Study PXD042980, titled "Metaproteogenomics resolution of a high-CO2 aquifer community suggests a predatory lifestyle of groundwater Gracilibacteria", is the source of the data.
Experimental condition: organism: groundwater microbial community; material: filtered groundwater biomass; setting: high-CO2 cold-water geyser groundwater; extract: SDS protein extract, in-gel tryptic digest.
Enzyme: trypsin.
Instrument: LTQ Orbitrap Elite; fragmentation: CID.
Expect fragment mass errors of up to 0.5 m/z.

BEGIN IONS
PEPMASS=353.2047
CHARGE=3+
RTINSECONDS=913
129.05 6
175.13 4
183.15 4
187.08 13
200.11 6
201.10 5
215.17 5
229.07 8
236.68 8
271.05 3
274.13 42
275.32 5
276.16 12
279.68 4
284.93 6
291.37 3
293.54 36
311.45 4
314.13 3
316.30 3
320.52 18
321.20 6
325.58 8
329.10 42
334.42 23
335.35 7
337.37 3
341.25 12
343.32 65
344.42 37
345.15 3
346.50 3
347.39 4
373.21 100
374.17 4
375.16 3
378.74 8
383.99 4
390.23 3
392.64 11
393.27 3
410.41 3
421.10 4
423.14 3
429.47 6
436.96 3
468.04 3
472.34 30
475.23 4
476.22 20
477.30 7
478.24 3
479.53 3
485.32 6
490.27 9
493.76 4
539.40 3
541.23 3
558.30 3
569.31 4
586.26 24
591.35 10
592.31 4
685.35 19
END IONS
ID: AALDTNVVVR - high
Mods: none; Elemental formula: C45H80N14O15; Precursor mass error: -0.5 ppm; Cleavages seen: 5 of 9; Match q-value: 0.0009; Measured neutral mass: 1056.592 Da; Order not shown by the fragments: A2-N6
Marked peaks: {"y1": 175.13, "y3^2": 187.08, "y2": 274.13, "b6^2 or y5^2": 293.54, "b7-H2O^2": 334.42, "b7^2": 343.32, "y3": 373.21, "y3 13C": 374.17, "b8^2 or y7-H2O^2": 392.64, "y4": 472.34, "y9^2": 493.76, "b6 or y5": 586.26, "b7": 685.35}